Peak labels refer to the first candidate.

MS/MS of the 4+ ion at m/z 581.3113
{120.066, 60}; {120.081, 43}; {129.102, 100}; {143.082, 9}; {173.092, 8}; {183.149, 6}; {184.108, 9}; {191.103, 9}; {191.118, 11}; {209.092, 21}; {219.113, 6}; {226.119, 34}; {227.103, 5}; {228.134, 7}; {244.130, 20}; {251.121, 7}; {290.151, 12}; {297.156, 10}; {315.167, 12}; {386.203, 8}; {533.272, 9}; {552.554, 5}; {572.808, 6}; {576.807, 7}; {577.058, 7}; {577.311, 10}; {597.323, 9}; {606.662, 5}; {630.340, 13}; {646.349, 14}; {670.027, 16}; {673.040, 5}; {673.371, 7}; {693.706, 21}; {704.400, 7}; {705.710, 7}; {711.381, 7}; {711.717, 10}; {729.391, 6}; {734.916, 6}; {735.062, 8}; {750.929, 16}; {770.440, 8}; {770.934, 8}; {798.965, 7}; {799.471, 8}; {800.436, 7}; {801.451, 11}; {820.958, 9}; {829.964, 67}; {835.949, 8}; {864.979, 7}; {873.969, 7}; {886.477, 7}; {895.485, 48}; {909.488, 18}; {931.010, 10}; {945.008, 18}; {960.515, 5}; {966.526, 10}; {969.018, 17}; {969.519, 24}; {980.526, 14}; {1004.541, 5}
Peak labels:
120.066 y1
120.081 imm(F)
143.082 int. AA
173.092 y2-H2O
191.103 y2
191.118 int. AF-CO
219.113 int. AF
226.119 b2-H2O
227.103 b2-NH3
244.130 b2
290.151 int. AAF
297.156 b3-H2O
315.167 b3
386.203 b4
533.272 b5
552.554 y20 4+
576.807 parent-H2O 4+
577.058 parent-NH3 4+
577.311 parent-NH3 4+ M+1
597.323 y16 3+
630.340 y11 2+
646.349 y17 3+
670.027 y18 3+
693.706 y19 3+
711.381 b19 3+
711.717 b19 3+ M+1
735.062 b20 3+
750.929 y13 2+
801.451 y14 2+
820.958 y15-H2O 2+
829.964 y15 2+
886.477 y16-H2O 2+
895.485 y16 2+
931.010 b16 2+
969.018 y17 2+
969.519 y17 2+ M+1
1004.541 y18 2+
Leading candidate: DKAAFMGTLKKDRIREEAAAT (prob. 99%)
Modified residues: none | Precursor mass error: -0.0 ppm | Share of listed intensity explained: 65% | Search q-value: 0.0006 | Precursor neutral mass: 2321.216 Da

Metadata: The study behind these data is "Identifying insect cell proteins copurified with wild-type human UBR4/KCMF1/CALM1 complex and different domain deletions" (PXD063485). This one is from Trichoplusia ni. The sample: strain: High Five cells; material: purified recombinant human UBR4/KCMF1/CALM1 complex with copurified insect proteins; extract: HisTrap affinity and size-exclusion purification. Proteins were cut into peptides with Asp-N. The instrument was Orbitrap Exploris 480, and the fragmentation method was HCD.